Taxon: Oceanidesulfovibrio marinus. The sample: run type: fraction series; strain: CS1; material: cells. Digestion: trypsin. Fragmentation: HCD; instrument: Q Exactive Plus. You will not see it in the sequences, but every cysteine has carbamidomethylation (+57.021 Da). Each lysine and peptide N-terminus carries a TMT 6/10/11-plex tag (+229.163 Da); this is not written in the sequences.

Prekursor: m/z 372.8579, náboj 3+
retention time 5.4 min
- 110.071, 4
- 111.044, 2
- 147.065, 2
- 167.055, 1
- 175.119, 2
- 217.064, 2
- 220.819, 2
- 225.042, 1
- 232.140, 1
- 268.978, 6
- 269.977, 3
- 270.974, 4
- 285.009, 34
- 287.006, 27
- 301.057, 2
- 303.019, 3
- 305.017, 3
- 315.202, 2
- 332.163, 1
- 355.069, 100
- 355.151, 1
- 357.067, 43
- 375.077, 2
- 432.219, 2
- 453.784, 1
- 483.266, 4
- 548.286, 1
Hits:
- SSGSHAEGR (favoured)
Labelled peaks: imm H 110.071, y1 175.119, y2 232.140, y4 432.219, b4 548.286